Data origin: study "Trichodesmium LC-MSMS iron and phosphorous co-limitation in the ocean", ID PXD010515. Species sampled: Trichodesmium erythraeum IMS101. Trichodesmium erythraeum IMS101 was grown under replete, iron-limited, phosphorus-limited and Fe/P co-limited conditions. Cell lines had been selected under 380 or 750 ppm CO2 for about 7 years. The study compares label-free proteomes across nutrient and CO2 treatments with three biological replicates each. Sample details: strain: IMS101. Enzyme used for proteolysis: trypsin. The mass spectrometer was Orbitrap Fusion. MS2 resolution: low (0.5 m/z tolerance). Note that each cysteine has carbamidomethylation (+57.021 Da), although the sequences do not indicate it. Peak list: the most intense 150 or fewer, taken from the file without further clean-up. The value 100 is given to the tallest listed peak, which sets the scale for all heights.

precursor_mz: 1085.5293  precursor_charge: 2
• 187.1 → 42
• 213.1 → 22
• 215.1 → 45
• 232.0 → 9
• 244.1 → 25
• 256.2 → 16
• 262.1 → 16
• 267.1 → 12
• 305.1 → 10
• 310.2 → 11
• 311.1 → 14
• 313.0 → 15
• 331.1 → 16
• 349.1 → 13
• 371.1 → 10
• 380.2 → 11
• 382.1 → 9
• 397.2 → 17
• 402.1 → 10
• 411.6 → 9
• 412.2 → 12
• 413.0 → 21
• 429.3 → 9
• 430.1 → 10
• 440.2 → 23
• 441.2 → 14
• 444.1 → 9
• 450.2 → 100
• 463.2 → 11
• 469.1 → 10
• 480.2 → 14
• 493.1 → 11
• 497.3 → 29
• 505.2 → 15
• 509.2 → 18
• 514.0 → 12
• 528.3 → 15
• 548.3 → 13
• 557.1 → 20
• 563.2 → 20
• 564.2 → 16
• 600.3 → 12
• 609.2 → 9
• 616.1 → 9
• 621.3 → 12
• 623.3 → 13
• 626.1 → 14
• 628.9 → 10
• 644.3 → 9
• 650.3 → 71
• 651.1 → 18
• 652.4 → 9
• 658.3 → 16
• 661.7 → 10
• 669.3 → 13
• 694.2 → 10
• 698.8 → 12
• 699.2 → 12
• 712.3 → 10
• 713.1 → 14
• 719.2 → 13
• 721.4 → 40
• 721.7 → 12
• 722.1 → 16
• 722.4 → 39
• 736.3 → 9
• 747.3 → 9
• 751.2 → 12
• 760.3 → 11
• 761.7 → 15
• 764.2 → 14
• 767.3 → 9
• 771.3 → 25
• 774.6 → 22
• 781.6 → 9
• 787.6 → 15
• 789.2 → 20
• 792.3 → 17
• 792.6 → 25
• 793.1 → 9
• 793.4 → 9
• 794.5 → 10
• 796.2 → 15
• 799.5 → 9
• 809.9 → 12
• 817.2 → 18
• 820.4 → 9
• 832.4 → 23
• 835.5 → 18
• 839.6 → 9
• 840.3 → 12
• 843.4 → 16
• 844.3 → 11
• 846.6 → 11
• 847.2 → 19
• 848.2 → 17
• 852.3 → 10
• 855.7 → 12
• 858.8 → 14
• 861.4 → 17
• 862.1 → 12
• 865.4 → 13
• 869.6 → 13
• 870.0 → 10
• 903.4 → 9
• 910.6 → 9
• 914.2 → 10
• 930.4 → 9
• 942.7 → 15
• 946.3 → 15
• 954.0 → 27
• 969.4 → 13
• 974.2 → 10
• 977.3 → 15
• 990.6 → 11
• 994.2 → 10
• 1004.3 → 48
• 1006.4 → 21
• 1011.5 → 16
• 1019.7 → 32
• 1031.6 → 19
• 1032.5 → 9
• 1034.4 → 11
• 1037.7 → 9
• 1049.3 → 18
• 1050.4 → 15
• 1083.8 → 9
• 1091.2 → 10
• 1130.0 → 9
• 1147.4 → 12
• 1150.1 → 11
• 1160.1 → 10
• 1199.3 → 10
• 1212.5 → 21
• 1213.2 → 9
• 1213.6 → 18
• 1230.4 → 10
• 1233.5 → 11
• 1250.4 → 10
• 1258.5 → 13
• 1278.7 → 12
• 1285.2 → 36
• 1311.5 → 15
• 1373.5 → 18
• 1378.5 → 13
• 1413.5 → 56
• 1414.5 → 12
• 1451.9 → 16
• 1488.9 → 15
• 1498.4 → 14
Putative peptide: TLVDQSLSNYQEAASISTDK
Est. probability: 99%
Error: +0.1 ppm
Ion assignments:
  187.1 a2
  215.1 b2
  244.1 y2-H2O
  262.1 y2
  429.3 b4
  450.2 y4
  563.2 y5
  644.3 b6
  650.3 y6
  651.1 y6 M+1
  721.4 y7
  903.4 y9-H2O
  930.4 a9
  1212.5 y11
  1413.5 y13
  1414.5 y13 M+1